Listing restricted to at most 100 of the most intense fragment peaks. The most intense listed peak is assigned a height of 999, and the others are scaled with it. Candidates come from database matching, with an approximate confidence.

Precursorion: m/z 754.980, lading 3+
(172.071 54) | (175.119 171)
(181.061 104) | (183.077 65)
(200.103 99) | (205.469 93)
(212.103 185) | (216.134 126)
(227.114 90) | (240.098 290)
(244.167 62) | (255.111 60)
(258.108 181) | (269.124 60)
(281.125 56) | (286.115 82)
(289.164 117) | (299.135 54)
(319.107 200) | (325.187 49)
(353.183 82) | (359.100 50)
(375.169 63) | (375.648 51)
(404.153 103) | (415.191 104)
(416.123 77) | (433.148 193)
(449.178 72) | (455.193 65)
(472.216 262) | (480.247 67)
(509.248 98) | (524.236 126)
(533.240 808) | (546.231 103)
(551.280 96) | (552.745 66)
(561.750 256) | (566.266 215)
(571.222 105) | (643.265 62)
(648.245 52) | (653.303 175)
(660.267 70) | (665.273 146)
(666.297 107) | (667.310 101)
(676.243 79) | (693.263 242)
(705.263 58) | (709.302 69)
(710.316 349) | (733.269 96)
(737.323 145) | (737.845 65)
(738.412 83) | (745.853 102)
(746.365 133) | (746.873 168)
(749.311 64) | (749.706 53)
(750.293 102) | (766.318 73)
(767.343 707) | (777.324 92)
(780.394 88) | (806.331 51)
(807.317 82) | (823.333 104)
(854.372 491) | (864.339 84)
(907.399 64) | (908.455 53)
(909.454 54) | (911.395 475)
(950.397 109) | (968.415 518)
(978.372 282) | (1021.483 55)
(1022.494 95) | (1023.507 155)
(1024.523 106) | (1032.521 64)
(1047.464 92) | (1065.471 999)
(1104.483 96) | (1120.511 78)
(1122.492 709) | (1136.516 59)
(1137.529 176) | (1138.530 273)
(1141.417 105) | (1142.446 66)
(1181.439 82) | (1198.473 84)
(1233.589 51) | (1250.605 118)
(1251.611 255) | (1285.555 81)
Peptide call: [Carbamidomethyl]-NM[Oxidation]GGPYGGGNYGPGGSGGSGGYGGR
How sure: fair
Close rivals: -
Neutral mass: 2261.918 Da
Peaks accounted for:
172.071 → b1
175.119 → y1
212.103 → int GGP
255.111 → b2-CH4SO
269.124 → int GPGG
286.115 → int GGGN
289.164 → y3
299.135 → int PGGS
319.107 → b2
359.100 → b3-NH3
375.169 → y9-H2O^2
416.123 → b4-NH3
433.148 → b4
509.248 → y5
524.236 → y13-H2O^2
533.240 → y13^2
546.231 → int PYGGGN
552.745 → y14-H2O^2
561.750 → y14^2
566.266 → y6
653.303 → y7
665.273 → a6
676.243 → b6-NH3
693.263 → b6
710.316 → y8
733.269 → b7-NH3
749.311 → p-NH3^3
750.293 → b7
767.343 → y9
777.324 → y19-NH3^2
807.317 → b8
854.372 → y10
864.339 → b9
911.395 → y11
950.397 → y12-H2O
968.415 → y12
978.372 → b10
1047.464 → y13-H2O
1065.471 → y13
1104.483 → y14-H2O
1122.492 → y14
1141.417 → b11
1181.439 → b12-NH3
1198.473 → b12
1285.555 → y15

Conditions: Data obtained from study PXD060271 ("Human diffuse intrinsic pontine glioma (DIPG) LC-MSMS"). The sample comes from Homo sapiens. Conditions of this sample: material: cells; extract: anti-Flag immunoprecipitation. Protease for the digest: trypsin. The spectra come from Q Exactive HF, and fragmentation was by HCD.